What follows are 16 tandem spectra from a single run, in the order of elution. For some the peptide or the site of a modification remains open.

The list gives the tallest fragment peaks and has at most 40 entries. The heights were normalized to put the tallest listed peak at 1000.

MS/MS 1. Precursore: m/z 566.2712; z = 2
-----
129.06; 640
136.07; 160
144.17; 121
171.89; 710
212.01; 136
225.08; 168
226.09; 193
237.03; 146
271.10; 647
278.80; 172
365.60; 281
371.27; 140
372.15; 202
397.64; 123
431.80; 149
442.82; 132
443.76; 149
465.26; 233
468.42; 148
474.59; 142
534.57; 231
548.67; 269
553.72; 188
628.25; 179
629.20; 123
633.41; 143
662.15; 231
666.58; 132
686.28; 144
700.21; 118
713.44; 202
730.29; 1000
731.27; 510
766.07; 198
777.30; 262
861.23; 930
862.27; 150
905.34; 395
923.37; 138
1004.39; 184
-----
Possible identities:
#1 NGVMPSHFSR - 0.70
Peak assignments: a_2 (144.17) | b_2 (171.89) | b_3 (271.10) | y_6^2 (365.60) | y_5 (633.41) | y_6 (730.29) | y_6 M+1 (731.27) | y_7 (861.23) | y_7 M+1 (862.27)

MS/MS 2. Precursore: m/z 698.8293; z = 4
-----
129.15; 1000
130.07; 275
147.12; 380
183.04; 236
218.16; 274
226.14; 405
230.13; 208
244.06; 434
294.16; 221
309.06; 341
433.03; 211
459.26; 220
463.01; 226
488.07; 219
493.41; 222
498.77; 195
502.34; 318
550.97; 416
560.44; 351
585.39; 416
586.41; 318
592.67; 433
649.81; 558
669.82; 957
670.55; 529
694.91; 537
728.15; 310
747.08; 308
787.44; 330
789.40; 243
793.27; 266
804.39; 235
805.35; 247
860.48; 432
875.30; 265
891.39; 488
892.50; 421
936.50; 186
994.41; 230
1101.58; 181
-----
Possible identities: no confident match

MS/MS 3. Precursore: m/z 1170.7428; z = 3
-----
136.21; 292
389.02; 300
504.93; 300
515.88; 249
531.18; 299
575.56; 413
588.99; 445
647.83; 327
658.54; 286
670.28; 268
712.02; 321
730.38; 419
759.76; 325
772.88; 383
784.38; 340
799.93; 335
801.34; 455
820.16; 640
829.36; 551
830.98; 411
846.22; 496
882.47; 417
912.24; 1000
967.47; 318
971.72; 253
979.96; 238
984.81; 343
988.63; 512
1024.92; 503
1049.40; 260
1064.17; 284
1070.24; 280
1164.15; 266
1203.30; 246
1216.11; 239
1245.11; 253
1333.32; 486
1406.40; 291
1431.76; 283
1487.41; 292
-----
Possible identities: no peptide assigned

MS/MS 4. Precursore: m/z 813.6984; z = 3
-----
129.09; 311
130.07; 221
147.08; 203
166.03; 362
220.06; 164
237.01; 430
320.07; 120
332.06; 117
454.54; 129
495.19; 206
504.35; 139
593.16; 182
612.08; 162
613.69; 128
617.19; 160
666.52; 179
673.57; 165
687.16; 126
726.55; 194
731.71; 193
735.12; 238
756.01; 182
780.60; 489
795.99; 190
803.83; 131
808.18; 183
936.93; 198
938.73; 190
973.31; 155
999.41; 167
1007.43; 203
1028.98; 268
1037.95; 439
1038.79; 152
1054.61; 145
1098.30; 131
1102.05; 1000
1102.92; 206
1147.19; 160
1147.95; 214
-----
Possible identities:
#1 DKSQRHPGIYHCCTFCSSGGQK - 0.35
Peak assignments: y_1-H2O (129.09) | y_1 (147.08) | b_3^2 (166.03) | y_3 (332.06) | y_7 (666.52) | y_15^2 (795.99) | b_16^2 (938.73) | y_10-H2O (999.41) | b_19^2 (1054.61) | y_20^2 (1098.30) | b_21^2 (1147.19)

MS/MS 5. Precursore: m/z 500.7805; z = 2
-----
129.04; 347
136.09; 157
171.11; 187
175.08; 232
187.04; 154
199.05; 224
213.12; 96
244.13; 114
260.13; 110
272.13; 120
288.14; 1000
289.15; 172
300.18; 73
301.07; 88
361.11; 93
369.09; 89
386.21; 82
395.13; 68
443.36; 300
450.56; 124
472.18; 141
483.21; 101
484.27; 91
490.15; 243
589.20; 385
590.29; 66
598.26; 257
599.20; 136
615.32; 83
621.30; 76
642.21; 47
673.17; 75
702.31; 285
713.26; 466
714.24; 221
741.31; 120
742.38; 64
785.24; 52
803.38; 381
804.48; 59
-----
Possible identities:
#1 LVDRDNLR - 0.60
#2 DIVNRDIR - 0.15
Peak assignments (top candidate): y_1 (175.08) | b_2 (213.12) | y_2 (288.14) | a_3 (300.18) | y_6^2 (395.13) | b_4 (484.27) | b_6 (713.26) | b_6 M+1 (714.24)

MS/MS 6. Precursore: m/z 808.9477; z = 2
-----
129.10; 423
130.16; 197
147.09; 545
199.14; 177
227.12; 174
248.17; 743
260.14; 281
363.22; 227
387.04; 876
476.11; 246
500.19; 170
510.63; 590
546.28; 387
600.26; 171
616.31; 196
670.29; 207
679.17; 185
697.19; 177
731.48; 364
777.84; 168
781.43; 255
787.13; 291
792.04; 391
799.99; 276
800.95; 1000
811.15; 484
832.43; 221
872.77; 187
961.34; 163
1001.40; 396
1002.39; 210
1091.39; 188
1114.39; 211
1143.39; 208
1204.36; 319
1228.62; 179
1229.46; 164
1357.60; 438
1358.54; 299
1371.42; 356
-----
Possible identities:
#1 LLVSRSETDLNEIK - 0.99
Monoisotopic mass: 1615.8781 Da | Bond coverage: 10 of 13
Peak assignments: y_1-H2O (129.10) | y_1 (147.09) | a_2 (199.14) | b_2 (227.12) | y_2 (260.14) | y_5 (616.31) | y_6 (731.48) | precursor-H2O^2 (799.99) | y_7 (832.43) | y_8 (961.34) | b_9 (1001.40) | b_9 M+1 (1002.39) | b_10 (1114.39) | y_10 (1204.36) | b_11 (1228.62) | b_11 M+1 (1229.46) | b_12 (1357.60) | b_12 M+1 (1358.54)

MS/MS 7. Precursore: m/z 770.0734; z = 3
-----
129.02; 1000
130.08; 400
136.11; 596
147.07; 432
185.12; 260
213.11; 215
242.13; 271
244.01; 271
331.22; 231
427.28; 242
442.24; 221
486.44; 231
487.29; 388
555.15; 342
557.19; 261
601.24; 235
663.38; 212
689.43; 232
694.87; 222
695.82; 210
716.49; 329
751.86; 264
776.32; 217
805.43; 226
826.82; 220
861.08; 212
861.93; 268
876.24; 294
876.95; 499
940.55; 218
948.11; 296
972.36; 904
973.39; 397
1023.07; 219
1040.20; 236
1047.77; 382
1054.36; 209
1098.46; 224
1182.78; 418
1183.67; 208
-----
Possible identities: no confident match

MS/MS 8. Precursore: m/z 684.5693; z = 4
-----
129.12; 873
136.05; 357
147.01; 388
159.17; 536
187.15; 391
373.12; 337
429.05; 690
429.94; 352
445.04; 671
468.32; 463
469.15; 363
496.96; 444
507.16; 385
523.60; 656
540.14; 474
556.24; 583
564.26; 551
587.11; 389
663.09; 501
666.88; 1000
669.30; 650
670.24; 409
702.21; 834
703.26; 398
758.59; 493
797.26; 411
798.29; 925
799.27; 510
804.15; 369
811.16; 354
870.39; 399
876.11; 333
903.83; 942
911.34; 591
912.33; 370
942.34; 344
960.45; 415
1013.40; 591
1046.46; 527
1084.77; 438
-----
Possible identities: unassigned

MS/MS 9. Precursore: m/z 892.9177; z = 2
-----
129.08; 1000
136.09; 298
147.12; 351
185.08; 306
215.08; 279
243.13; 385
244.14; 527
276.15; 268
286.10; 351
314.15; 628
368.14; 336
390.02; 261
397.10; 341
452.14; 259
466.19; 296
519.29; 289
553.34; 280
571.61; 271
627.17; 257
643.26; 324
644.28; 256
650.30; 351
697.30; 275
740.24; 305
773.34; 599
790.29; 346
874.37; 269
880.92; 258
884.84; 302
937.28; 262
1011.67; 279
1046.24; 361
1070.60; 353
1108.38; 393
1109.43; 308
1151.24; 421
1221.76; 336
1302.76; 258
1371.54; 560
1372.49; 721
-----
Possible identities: unassigned

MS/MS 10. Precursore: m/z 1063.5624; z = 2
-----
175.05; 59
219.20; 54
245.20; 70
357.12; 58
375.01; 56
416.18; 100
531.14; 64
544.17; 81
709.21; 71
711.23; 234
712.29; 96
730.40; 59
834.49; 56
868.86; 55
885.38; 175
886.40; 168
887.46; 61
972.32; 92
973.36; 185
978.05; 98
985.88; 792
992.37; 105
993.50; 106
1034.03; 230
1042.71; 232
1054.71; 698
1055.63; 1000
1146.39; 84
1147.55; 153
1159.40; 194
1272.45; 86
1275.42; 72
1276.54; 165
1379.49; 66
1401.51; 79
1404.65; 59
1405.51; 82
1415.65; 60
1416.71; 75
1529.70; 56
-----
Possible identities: unassigned

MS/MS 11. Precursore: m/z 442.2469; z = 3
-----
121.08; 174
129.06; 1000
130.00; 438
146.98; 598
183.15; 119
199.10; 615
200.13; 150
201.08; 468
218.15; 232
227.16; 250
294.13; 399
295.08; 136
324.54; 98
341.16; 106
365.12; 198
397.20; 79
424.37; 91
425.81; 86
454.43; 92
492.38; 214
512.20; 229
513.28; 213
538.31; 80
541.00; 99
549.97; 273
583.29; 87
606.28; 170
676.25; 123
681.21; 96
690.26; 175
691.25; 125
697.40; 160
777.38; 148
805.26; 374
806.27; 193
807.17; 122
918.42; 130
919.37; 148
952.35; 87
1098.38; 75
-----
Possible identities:
#1 LLDGSRFLEFK - 0.85
Monoisotopic mass: 1323.7187 Da | Bond coverage: 5 of 10
Peak assignments: y_1-H2O (129.06) | y_1 (146.98) | a_2 (199.10) | b_2 (227.16) | y_2 (294.13) | y_8^2 (492.38) | y_9^2 (549.97) | y_10^2 (606.28) | y_9 (1098.38)

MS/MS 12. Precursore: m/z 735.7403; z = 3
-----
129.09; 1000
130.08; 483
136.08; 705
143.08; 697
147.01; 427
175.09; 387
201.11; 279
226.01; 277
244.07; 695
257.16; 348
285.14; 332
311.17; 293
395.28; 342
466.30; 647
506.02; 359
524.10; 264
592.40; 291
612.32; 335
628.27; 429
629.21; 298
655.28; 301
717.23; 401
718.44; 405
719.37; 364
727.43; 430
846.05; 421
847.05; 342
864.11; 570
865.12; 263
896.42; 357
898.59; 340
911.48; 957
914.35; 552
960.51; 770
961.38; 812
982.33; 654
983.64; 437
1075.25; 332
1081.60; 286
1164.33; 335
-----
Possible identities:
#1 EGGLGQMKIPLVADVQHTIAK - 0.90
Monoisotopic mass: 2204.1987 Da | Bond coverage: 8 of 20
Peak assignments: y_1-H2O (129.09) | y_1 (147.01) | y_2-NH3 (201.11) | b_3-H2O (226.01) | b_3 (244.07) | y_5^2 (285.14) | b_6-H2O (524.10) | b_12^2 (612.32) | y_16^2 (896.42) | y_8 (911.48) | b_9 (914.35) | y_9 (982.33) | y_10 (1081.60)

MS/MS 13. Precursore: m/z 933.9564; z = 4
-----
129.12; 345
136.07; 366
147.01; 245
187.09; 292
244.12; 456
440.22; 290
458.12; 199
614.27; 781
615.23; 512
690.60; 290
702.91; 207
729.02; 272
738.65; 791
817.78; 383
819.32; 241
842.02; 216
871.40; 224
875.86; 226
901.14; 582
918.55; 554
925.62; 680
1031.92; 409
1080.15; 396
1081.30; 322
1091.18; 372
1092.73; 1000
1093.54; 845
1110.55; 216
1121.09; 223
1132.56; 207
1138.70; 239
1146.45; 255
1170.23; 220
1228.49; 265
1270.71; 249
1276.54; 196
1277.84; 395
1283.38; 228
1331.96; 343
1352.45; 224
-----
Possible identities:
#1 ADIGTPSNFQHIGHVGWDPNTGFDVNNLDPELKK - 0.90
Monoisotopic mass: 3731.7968 Da | Bond coverage: 8 of 33
Peak assignments: y_1-H2O (129.12) | y_1 (147.01) | b_2 (187.09) | b_5-H2O (440.22) | b_5 (458.12) | y_5 (614.27) | b_14^2 (738.65) | y_19^2 (1080.15) | y_29^3 (1092.73) | y_23^2 (1283.38) | b_25^2 (1331.96)

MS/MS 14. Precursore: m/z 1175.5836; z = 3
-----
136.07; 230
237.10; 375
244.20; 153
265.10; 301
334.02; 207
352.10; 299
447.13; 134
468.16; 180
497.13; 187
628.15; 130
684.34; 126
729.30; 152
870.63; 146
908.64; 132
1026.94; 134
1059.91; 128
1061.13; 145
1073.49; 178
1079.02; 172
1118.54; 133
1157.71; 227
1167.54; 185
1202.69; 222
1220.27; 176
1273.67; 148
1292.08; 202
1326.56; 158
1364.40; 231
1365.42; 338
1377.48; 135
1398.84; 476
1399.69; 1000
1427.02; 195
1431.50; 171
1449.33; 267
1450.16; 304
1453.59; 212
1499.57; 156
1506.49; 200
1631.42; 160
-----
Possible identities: no peptide assigned

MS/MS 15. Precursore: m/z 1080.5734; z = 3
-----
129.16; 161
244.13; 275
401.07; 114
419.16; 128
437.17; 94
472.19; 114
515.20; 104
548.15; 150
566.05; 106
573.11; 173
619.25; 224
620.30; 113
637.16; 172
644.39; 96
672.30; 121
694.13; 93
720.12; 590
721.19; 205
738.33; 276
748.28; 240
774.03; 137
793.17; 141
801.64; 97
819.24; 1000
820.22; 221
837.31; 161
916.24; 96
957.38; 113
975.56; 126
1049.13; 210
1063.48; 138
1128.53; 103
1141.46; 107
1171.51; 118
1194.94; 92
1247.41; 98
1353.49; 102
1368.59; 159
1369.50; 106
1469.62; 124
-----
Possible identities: no peptide assigned

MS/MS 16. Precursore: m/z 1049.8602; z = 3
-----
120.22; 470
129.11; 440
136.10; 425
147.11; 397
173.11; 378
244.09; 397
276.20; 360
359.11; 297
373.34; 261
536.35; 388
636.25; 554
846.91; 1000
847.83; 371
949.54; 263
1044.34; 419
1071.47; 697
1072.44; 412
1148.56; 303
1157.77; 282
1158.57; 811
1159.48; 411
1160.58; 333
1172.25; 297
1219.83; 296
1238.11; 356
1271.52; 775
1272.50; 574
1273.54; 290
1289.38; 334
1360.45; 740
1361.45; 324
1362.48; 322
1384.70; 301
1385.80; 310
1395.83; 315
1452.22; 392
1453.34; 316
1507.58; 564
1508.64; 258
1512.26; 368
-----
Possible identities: unidentified

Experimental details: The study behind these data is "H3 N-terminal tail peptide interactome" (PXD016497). Organism(s): Xenopus laevis. Recorded for this sample: material: egg extract; extract: biotinylated H3.3 N-terminal tail peptide pull-down, streptavidin beads. Digest: trypsin. Acquisition: HCD on Orbitrap Fusion. Fragments were measured at unit resolution, so match them within 0.5 m/z.